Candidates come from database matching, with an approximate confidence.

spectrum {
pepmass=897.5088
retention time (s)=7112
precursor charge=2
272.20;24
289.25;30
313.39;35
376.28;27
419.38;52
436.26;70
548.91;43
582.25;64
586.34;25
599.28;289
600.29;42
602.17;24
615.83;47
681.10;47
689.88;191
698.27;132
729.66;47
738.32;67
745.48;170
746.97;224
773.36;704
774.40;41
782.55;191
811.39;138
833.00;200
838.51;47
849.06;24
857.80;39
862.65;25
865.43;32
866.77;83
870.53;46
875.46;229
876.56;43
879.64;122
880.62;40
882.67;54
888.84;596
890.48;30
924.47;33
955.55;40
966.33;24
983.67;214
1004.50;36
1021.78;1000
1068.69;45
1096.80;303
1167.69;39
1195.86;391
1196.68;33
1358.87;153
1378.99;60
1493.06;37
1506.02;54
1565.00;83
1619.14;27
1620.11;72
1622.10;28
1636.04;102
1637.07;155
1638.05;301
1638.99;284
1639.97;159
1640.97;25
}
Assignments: y3 +GGR 289.25 | y4 +F 436.26 | y5 +Y 599.28 | y6 +V 698.27 | y7 +L 811.39 | y8 +I 924.47 | y9 +P 1021.78 | y10 +K(tmt) 1378.99 | y10++ 689.88 | y11 +N 1493.06 | y11++ 746.97 | y12++ +A 782.55 | y13++ +T 833.00 | b5 773.36 | b6 +P 870.53 | b7 +I 983.67 | b8 +L 1096.80 | b9 +V 1195.86 | b10 +Y 1358.87 | b11 +F 1506.02 | b13 +GG 1620.11 | y3-NH3 272.20 | y4-NH3 419.38 | y5-NH3 582.25 | y9-NH3 1004.50 | a5 745.48 | a8 1068.69 | precursor-H2O++ 888.84 | y5 isotope 600.29 | b5 isotope 774.40 | b9 isotope 1196.68
Peptide: (ac)-STANK(tmt)PILVYFGGR
P(correct): 99%
Molecular formula: C80[13C]4H133N20[15N]O22
Error: -0.5 ppm
Protein: peptidylprolyl isomerase (PAPYR_7939, A0ABQ8UD62)
Organism: Paratrimastix pyriformis
Observed mass: 1793.003 Da

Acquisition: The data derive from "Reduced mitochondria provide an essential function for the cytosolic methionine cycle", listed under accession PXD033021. Sample source (organism): Paratrimastix pyriformis. Sample conditions: material: cells; tmt channels: differential centrifugation subcellular fractions (LOPIT). The protein sample was treated with trypsin for digestion. MS2 spectra: CID, acquired on Orbitrap Fusion. MS2 resolution: low (0.5 m/z tolerance).